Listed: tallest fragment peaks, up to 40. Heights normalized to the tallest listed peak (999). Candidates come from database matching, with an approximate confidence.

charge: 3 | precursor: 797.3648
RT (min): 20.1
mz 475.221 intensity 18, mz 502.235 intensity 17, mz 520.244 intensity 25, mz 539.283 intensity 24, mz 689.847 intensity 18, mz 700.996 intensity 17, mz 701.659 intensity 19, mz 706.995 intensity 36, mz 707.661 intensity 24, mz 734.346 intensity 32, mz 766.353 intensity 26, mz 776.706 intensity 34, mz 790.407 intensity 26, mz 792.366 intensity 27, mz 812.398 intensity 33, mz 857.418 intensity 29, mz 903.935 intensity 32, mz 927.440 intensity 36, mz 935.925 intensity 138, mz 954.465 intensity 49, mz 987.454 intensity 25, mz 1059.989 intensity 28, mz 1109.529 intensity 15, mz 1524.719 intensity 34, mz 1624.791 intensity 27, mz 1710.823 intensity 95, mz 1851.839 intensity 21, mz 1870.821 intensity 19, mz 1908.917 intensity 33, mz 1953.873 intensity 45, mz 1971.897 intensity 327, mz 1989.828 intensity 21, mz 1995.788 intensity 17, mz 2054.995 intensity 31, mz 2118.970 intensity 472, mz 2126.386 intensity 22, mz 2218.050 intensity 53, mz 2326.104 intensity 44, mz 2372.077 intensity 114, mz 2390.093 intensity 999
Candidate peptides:
* GDVFTC(+57.02)SVM(+15.99)HEALHNHYTQK | 90%
Molecular formula: C102H152N30O33S2
Precursor error: +6.1 ppm
Matched intensity: 80%
Backbone bonds with an ion: 10 of 19
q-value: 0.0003
Stretches of unproven order: G1-D2, M9-L13, N15-H16, Y17-K20
Annotation:
mz 475.221 intensity 18 (n/a), mz 502.235 intensity 17 (b5-H2O), mz 520.244 intensity 25 (b5), mz 539.283 intensity 24 (y4), mz 689.847 intensity 18 (n/a), mz 700.996 intensity 17 (n/a), mz 701.659 intensity 19 (n/a), mz 706.995 intensity 36 (y17³⁺), mz 707.661 intensity 24 (n/a), mz 734.346 intensity 32 (n/a), mz 766.353 intensity 26 (n/a), mz 776.706 intensity 34 (n/a), mz 790.407 intensity 26 (y6), mz 792.366 intensity 27 (n/a), mz 812.398 intensity 33 (y13²⁺), mz 857.418 intensity 29 (n/a), mz 903.935 intensity 32 (y15-CH4SO²⁺), mz 927.440 intensity 36 (y7), mz 935.925 intensity 138 (y15²⁺), mz 954.465 intensity 49 (n/a), mz 987.454 intensity 25 (n/a), mz 1059.989 intensity 28 (y17²⁺), mz 1109.529 intensity 15 (y18²⁺), mz 1524.719 intensity 34 (y12), mz 1624.791 intensity 27 (n/a), mz 1710.823 intensity 95 (y14), mz 1851.839 intensity 21 (b16), mz 1870.821 intensity 19 (y15), mz 1908.917 intensity 33 (n/a), mz 1953.873 intensity 45 (y16-H2O), mz 1971.897 intensity 327 (y16), mz 1989.828 intensity 21 (n/a), mz 1995.788 intensity 17 (n/a), mz 2054.995 intensity 31 (n/a), mz 2118.970 intensity 472 (y17), mz 2126.386 intensity 22 (n/a), mz 2218.050 intensity 53 (y18), mz 2326.104 intensity 44 (n/a), mz 2372.077 intensity 114 (n/a), mz 2390.093 intensity 999 (p)

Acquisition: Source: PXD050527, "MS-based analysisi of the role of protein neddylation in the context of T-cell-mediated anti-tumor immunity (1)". Source species: Mus musculus. The proteins were cleaved with trypsin. Instrument used: timsTOF Pro.